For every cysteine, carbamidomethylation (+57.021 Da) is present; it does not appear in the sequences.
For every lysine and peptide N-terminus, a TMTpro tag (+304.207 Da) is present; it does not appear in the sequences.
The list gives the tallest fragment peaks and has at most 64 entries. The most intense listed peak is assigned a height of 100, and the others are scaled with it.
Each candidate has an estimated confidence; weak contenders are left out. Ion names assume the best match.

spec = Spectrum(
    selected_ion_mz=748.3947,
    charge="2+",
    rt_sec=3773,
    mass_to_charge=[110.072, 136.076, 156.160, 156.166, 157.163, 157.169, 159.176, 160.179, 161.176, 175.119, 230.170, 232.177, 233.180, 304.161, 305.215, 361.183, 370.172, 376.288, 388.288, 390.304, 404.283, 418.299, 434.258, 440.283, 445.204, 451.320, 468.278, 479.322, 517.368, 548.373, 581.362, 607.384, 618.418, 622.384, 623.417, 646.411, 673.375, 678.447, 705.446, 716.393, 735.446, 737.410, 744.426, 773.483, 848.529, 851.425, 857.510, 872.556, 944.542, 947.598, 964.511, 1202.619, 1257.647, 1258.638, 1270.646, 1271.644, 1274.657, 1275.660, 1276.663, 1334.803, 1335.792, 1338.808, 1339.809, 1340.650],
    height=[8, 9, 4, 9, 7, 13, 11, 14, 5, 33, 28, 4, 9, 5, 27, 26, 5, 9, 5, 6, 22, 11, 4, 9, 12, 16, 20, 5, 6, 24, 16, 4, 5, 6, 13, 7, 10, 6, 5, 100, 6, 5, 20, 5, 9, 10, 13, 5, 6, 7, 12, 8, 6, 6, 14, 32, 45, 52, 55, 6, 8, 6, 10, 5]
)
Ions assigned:
- 716.39: precursor-CH4SO^2
- 175.12: y1
- 305.22: tag ion
- 744.43: b3
- 468.28: b1
- 581.36: b2
- 857.51: b4
- 964.51: y8-CH4SO
- 851.43: y7-CH4SO
- 136.08: Y immonium
- 440.28: a1
- 944.54: b5
- 304.16: y2
Top hit: YLYLSTM[Oxidation]ER
Probability: 90%
Modifications: oxidation on M7 | Formula: C61[13C]7H107N13[15N]2O20S | Mass error: +2.4 ppm | Matched intensity: 31% | Backbone bonds with an ion: 7 of 8 | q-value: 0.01 | From protein: Cleavage and polyadenylation specificity factor subunit 1 (CPSF1, Q10570) | Protein positions: 1407-1415 | Organism: Homo sapiens | Precursor neutral mass: 1494.775 Da

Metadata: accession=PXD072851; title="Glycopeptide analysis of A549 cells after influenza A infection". Sample details: organism: Homo sapiens; influenza A virus; strain: A549; material: cells; fraction: F14. Digested with trypsin. The peptide ions were fragmented by HCD.